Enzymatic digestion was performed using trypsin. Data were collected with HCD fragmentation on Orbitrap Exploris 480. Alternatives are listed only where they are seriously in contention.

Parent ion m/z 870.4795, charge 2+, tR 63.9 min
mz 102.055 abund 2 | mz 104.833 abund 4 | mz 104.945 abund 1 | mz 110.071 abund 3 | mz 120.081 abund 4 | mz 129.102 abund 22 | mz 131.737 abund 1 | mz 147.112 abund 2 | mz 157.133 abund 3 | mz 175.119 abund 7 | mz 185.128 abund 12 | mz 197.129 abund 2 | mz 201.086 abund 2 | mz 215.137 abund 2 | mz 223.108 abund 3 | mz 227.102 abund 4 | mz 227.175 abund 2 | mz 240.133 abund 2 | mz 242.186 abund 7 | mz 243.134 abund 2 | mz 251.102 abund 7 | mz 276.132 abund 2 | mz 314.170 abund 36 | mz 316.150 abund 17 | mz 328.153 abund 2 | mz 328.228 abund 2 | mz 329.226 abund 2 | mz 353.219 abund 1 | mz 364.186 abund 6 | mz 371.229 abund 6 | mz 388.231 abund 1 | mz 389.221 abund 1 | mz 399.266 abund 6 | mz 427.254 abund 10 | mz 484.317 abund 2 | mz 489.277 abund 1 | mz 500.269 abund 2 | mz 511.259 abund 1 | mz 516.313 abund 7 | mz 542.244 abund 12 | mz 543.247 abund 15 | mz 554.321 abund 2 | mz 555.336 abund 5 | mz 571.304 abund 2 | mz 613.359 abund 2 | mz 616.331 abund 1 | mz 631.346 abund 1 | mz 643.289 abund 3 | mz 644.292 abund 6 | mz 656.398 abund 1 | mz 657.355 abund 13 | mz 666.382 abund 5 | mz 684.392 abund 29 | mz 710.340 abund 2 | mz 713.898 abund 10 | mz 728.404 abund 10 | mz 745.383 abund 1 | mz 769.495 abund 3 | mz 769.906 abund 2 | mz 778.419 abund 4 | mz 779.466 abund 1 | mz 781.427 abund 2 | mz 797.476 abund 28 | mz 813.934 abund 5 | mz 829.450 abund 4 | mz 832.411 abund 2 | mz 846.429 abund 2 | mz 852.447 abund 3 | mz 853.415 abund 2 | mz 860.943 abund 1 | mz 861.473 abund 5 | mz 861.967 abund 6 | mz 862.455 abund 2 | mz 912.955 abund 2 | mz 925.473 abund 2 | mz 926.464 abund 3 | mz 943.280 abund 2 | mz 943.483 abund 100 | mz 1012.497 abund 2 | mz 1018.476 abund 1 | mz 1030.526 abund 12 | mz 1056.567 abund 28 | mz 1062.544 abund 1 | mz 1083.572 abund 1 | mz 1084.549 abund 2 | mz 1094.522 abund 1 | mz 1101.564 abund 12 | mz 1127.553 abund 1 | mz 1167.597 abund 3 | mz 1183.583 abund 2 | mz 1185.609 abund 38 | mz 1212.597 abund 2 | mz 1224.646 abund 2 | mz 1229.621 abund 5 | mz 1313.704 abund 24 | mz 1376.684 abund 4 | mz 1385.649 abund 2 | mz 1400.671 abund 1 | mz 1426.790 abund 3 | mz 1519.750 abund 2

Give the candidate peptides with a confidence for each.
IAEIKEIPTNDLVER
Confidence in the match: almost certain, 99%
Competing matches: none

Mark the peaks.
m/z 102.055: imm(E)
m/z 157.133: a2
m/z 175.119: y1
m/z 185.128: b2
m/z 201.086: int AE
m/z 215.137: int EI-CO
m/z 242.186: int IK
m/z 243.134: int EI
m/z 314.170: b3
m/z 353.219: int EIK-H2O
m/z 371.229: int EIK
m/z 427.254: b4
m/z 500.269: int EIKE
m/z 516.313: y4
m/z 631.346: y5
m/z 656.398: a6
m/z 657.355: y11++
m/z 666.382: b6-H2O
m/z 684.392: b6
m/z 713.898: y12++
m/z 745.383: y6
m/z 769.906: y13-NH3++
m/z 778.419: y13++
m/z 779.466: b7-H2O
m/z 797.476: b7
m/z 813.934: y14++
m/z 846.429: y7
m/z 861.473: precursor-H2O++
m/z 861.967: precursor-NH3++
m/z 925.473: y8-H2O
m/z 926.464: y8-NH3
m/z 943.483: y8
m/z 1056.567: y9
m/z 1167.597: y10-H2O
m/z 1185.609: y10
m/z 1224.646: b11
m/z 1313.704: y11
m/z 1426.790: y12
Probably mixed in: SYIFQASNTPAATAAAR (2+), giving b2 251.102, b3 364.186, y4 388.231, y5 489.277, y8 728.404, y9 829.450, y11 1030.526, y12 1101.564, y13 1229.621, y14 1376.684